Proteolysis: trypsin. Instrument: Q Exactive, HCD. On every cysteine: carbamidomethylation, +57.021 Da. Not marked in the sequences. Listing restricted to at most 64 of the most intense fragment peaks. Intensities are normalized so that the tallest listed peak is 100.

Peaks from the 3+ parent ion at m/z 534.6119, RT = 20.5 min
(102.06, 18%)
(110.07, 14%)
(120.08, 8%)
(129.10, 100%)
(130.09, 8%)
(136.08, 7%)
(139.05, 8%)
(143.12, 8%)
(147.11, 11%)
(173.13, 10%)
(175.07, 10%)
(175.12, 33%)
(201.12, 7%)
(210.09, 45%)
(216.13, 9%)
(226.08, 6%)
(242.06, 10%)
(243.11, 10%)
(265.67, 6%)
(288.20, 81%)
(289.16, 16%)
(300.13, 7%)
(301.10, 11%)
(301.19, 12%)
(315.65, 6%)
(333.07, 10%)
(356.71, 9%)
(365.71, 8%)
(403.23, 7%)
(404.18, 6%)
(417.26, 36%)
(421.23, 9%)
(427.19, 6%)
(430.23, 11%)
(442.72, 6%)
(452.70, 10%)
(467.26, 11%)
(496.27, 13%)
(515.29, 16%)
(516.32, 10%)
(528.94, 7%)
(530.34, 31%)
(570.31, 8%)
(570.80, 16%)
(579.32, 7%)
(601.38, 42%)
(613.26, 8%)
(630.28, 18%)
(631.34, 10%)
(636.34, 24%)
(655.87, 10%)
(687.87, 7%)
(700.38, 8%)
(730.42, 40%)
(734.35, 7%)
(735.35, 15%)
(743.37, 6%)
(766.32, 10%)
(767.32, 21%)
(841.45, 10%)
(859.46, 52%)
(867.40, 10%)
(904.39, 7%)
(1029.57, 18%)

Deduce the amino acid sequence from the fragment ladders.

The precursor at m/z 534.6119 with charge 3+ has a neutral mass of 1600.814 Da.

y ladder, starting at 19.018 for water plus a proton, read from the C-terminus:
y1 175.12: +156.10 = R
y2 289.16: +114.04 = N
y3 417.26: +128.10 = K
y4 530.34: +113.08 = L/I
y5 601.38: +71.04 = A
y6 730.42: +129.04 = E
y7 859.46: +129.04 = E
y9 1029.57: +170.11 = a gap that may be A + V, or G + L/I (this step gives no order)
End of the y ladder to MH+: 572.25 = a gap, left open

Series: b; read from: N-terminus; start: a proton (1.007):
b 630.28: +629.27 = a gap, left open
b 743.37: +113.09 = L/I

b 630.28 plus y 1029.57 differs from the neutral mass plus two protons by 57.02 = G

So far the sequence reads <572.25>GLEEALKNR, with masses in place of the unread parts. Each L may be isoleucine.

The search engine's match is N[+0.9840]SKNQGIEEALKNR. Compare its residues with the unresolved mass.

572.25 Da is N[+0.9840]SKNQ, whose residues add up to 572.255.
Peptide mass: 1600.817 Da (calculated).

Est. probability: 0.98
Peaks accounted for: 175.12 -> y(1)+ +R, 289.16 -> y(2)+ +N, 417.26 -> y(3)+ +K, 530.34 -> y(4)+ +L, 265.67 -> y(4)++, 601.38 -> y(5)+ +A, 301.19 -> y(5)++, 730.42 -> y(6)+ +E, 365.71 -> y(6)++, 859.46 -> y(7)+ +E, 430.23 -> y(7)++, 1029.57 -> y(9)+ +GI, 515.29 -> y(9)++, 579.32 -> y(10)++ +Q, 636.34 -> y(11)++ +N, 700.38 -> y(12)++ +K, 467.26 -> y(12)+++, 496.27 -> y(13)+++ +S, 630.28 -> b(6)+, 315.65 -> b(6)++, 743.37 -> b(7)+ +I, 356.71 -> y(6)-H2O++, 841.45 -> y(7)-H2O+, 421.23 -> y(7)-H2O++, 570.31 -> y(10)-H2O++, 570.80 -> y(10)-NH3++, 427.19 -> b(4)-H2O+, 613.26 -> b(6)-NH3+, 175.07 -> a(2)+, 528.94 -> prec-NH3+++, 216.13 -> internal-SK, 243.11 -> internal-NQ, 300.13 -> internal-NQG, 102.06 -> E immonium